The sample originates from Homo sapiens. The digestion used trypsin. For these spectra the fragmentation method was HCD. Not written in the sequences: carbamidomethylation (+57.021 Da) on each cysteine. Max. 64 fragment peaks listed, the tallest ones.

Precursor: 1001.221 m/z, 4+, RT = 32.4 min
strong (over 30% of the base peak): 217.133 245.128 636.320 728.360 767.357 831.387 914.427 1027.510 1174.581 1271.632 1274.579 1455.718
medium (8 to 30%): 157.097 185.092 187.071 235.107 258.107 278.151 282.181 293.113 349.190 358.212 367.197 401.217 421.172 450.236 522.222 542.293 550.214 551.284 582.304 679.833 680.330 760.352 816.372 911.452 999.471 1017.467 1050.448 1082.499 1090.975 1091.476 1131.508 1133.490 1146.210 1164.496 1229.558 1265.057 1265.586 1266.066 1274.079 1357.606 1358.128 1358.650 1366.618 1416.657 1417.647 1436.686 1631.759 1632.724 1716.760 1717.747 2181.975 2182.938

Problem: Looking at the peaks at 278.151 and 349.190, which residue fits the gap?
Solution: The match is alanine (A): gap 71.039, residue mass 71.037.

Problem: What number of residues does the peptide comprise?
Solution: 38 residues.

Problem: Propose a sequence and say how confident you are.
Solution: {"GEAYEPLAWNPEESTGGPHSAPPTAPSPFLFSETTAMK": 0.99}

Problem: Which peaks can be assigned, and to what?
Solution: 157.097 (PS-CO internal), 185.092 (PS internal), 187.071 (b2), 217.133 (PF-CO internal), 235.107 (AY internal), 245.128 (PF internal), 258.107 (b3), 278.151 (y2), 282.181 (PLA internal), 293.113 (YE internal), 349.190 (y3), 358.212 (PFL internal), 367.197 (APPT internal), 421.172 (b4), 450.236 (y4), 522.222 (a5), 542.293 (PSPFL internal), 550.214 (b5), 551.284 (y5), 582.304 (PLAWN internal), 636.320 (y11(2+)), 679.833 (y12(2+)), 680.330 (y6), 728.360 (y13(2+)), 760.352 (b7), 767.357 (y7), 831.387 (b8), 911.452 (y17(2+)), 914.427 (y8), 1017.467 (b9), 1027.510 (y9), 1090.975 (b21(2+)), 1091.476 (b21(2+) iso1), 1131.508 (b10), 1174.581 (y10), 1229.558 (b24-H2O(2+)), 1265.057 (b25-H2O(2+)), 1271.632 (y11), 1274.079 (b25(2+)), 1274.579 (b25(2+) iso1), 1357.606 (b12), 1358.650 (y12), 1455.718 (y13)

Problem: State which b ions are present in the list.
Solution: b2, b3, b4, b5, b7, b8, b9, b10, b12, b21 and b25.

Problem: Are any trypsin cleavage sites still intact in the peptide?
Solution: Zero.

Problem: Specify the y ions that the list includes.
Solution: y2, y3, y4, y5, y6, y7, y8, y9, y10, y11, y12, y13 and y17.